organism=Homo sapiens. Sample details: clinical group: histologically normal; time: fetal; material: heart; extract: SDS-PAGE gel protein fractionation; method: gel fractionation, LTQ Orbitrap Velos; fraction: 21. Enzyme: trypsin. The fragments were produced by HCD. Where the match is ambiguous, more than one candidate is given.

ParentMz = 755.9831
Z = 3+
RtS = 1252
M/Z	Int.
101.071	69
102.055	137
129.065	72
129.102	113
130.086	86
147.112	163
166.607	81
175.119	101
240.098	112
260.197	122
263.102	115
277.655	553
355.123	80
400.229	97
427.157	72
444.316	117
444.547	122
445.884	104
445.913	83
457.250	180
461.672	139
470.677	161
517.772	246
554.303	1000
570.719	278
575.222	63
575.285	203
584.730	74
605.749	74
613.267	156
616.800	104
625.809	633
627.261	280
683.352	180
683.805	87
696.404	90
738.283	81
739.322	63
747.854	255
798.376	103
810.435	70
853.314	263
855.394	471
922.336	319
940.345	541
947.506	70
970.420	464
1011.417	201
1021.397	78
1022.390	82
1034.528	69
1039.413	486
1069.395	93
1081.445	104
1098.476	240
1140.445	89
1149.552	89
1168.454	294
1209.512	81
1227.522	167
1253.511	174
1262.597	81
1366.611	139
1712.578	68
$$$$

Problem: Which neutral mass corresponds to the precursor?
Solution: Using (m/z − 1.00728) × 3, the mass is 2264.927 Da.

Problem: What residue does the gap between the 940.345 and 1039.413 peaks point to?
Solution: Gap: 99.068 | Match: valine (V) | Residue mass: 99.068

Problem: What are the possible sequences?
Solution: (carb)-MREDYDSVEQDGDEPGPQR
Chance of being right: 0.99
Other contenders: -

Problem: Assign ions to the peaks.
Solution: 101.071 = Q immonium; 102.055 = E immonium; 175.119 = y1; 277.655 = y5(2+); 400.229 = y3; 427.157 = b6(2+); 457.250 = y4; 461.672 = b7-H2O(2+); 470.677 = b7(2+); 554.303 = y5; 575.222 = b4; 584.730 = b9(2+); 605.749 = y11-NH3(2+); 683.352 = y6; 738.283 = b5; 798.376 = y7; 853.314 = b6; 855.394 = y8; 922.336 = b7-H2O; 940.345 = b7; 970.420 = y9; 1011.417 = a8; 1021.397 = b8-H2O; 1022.390 = b8-NH3; 1039.413 = b8; 1081.445 = y10-NH3; 1098.476 = y10; 1168.454 = b9; 1209.512 = y11-H2O; 1227.522 = y11